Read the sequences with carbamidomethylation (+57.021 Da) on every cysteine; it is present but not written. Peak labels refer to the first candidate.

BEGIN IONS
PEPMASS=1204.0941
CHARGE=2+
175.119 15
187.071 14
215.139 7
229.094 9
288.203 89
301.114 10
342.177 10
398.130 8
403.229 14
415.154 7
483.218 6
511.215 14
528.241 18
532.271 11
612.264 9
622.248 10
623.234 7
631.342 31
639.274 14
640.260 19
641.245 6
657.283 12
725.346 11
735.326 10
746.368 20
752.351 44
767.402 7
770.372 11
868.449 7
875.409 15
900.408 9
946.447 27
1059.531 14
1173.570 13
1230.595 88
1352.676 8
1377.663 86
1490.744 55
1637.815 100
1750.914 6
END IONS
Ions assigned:
175.119  y1 +R
288.203  y2 +L
403.229  y3 +D
532.271  y4 +E
631.342  y5 +V
746.368  y6 +D
875.409  y7 +E
946.447  y8 +A
1059.531  y9 +L
1173.570  y10 +N
1230.595  y11 +G
1377.663  y12 +F
1490.744  y13 +L
1637.815  y14 +F
1750.914  y15 +I
657.283  b6
770.372  b7 +I
639.274  b6-H2O
640.260  b6-NH3
752.351  b7-H2O
900.408  b8-NH3
215.139  a2
187.071  int GE
229.094  int NN
301.114  int GEN
342.177  int NNI
415.154  int GENN
Candidate: EIGENNIFLFGNLAEDVEDLR
Confidence in the match: secure, 99%
Modifications: none
Mass error: +1.4 ppm
Bonds covered: 15 of 20
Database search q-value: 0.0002

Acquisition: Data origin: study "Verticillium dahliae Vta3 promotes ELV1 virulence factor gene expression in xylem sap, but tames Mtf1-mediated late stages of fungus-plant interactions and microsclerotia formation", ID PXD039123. The analysed material came from Verticillium dahliae JR2. The study examines how the transcription factor Vta3 of the tomato wilt fungus Verticillium dahliae controls virulence genes and the regulator Mtf1. For proteomics, GFP-Trap pull-downs from the wild type, a free-GFP strain and a Vta3-GFP strain tested whether Mtf1 co-purifies with Vta3. Mycelium grown 5 days in potato dextrose medium; protein extraction, GFP-Trap agarose pull-down, chloroform-methanol extraction, trypsin digest with RapiGest, StageTip cleanup; nanoLC-MS/MS on Q Exactive HF (HCD), MaxQuant/Perseus label-free analysis. Recorded for this sample: strain: JR2; material: mycelium; medium: potato dextrose medium; time: 5 days growth; extract: GFP-Trap pull-down eluate. Digestion was done with trypsin. Instrument | Q Exactive HF. Fragment peaks have been charge-reduced to 1+ wherever their charge could be determined.